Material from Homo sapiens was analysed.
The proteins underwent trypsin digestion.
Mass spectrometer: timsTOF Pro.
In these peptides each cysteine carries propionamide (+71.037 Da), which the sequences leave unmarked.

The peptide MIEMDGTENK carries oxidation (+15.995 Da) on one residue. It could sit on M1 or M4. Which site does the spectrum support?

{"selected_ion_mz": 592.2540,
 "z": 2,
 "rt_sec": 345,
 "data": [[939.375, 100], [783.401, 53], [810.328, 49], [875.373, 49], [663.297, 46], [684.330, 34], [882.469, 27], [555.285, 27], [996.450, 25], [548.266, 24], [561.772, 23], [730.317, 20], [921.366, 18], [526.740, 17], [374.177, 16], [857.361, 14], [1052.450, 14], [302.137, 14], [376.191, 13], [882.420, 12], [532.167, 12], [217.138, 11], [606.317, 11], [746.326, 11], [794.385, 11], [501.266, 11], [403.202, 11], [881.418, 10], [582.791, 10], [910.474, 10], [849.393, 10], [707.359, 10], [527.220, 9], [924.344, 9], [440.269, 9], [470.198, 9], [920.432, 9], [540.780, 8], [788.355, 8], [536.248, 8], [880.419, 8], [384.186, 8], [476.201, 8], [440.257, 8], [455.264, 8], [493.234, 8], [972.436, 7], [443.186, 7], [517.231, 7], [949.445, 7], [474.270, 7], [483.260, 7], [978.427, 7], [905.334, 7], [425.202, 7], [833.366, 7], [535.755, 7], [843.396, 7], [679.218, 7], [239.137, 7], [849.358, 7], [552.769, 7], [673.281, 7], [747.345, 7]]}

M4 fits y9²⁺ at 526.740, y7 at 810.328 and y8 at 939.375; the alternative, M1, fails to. The modification lies on M4, hence MIEM(ox)DGTENK.

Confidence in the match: 0.99
Interpreted peaks: 548.266 y5 | 663.297 y6 | 810.328 y7 | 939.375 y8 | 470.198 y8²⁺ | 1052.450 y9 | 526.740 y9²⁺ | 374.177 b3 | 875.373 y8-CH4SO | 921.366 y8-H2O | 905.334 b8-H2O | 217.138 a2